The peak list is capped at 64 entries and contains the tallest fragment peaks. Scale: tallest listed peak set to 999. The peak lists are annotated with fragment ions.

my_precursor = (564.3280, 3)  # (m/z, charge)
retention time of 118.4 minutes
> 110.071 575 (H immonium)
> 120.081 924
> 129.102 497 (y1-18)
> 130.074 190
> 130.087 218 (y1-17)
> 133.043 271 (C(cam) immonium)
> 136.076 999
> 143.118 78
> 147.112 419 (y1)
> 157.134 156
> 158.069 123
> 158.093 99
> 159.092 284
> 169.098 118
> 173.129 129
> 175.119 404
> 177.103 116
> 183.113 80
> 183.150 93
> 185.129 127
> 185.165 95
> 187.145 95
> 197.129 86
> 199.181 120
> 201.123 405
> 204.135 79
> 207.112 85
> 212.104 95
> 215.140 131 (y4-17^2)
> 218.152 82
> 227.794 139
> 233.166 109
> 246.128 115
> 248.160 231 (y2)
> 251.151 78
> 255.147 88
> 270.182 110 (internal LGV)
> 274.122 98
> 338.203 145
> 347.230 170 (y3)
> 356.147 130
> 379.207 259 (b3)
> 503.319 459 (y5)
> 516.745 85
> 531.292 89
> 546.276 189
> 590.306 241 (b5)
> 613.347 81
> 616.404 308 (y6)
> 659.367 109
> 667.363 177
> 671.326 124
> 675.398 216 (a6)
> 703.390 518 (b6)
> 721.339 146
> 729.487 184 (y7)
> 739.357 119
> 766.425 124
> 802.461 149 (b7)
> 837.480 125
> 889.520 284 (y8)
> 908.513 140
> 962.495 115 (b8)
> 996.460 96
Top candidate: LQHPNIVC(+57.02)LLGVVTK
Conf.: 99%
Mods: carbamidomethylation on C8
Formula: C76H131N21O20S
Theoretical neutral mass: 1689.9600 Da
Precursor error: +1.3 ppm
Share of listed intensity explained: 41%
Bond coverage: 10 of 14
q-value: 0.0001
Organism: Mus musculus
Measured neutral mass: 1689.962 Da
Residues whose order the peaks leave open: L1-H3, P4-N5, G11-V12

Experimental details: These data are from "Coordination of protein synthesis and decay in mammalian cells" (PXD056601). Source organism: Mus musculus. Protease used: trypsin. The fragmentation method was HCD, and the measurements were made on Orbitrap Exploris 480.